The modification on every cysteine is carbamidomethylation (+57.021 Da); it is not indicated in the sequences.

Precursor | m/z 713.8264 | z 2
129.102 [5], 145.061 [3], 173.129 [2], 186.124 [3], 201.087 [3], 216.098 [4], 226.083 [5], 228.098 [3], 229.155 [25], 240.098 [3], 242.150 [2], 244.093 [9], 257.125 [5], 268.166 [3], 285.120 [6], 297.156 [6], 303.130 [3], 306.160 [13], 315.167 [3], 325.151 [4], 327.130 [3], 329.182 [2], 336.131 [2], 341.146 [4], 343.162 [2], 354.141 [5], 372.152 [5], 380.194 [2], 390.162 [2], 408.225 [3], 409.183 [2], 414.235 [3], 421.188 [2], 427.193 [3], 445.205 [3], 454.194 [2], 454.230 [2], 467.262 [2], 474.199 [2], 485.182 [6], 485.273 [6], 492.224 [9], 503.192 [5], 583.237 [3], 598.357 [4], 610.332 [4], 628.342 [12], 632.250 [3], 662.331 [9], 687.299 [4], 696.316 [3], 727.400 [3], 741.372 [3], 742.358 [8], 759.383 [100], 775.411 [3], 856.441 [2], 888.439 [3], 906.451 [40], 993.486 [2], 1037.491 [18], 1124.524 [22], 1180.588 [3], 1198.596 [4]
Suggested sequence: SGGTSMFPGIADRM
P(correct): 99%
Not ruled out: -
Formula: C59H95N17O20S2 | Precursor mass error: +0.1 ppm | Matched intensity: 61% | Bond coverage: 9 of 13 | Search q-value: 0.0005 | From protein: Actin (act-5, O45815) | Precursor neutral mass: 1425.638 Da | Order taken from the database: S1-G2, G3-T4, G9-I10, R13-M14
Fragment assignments:
b2	145.061
internal GGT	216.098
internal GIA	242.150
internal PGI	268.166
b4-H2O	285.120
b4	303.130
y2	306.160
b5-H2O	372.152
y7++	380.194
b5	390.162
y3	421.188
internal PGIAD	454.230
y4	492.224
b6-H2O	503.192
internal PGIADR	610.332
y6	662.331
y7-H2O	741.372
y7-NH3	742.358
y7	759.383
y8-H2O	888.439
y8	906.451
y9	1037.491
y10	1124.524

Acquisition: Sampled organism(s): Caenorhabditis elegans. Sample details: strain: syp-4::ha(ie29); gfp::cosa-1(meIs8); genotype: HA-tagged SYP-4, GFP-tagged COSA-1; material: meiotic nuclei from germline; time: young adult (48 hours after L1); medium: peptone-enriched nematode growth medium with E. coli OP50; treatment: bait: anti-HA antibody (SYP-4::HA); extract: anti-HA immunoprecipitation, in-gel digestion. Proteins were digested with chymotrypsin.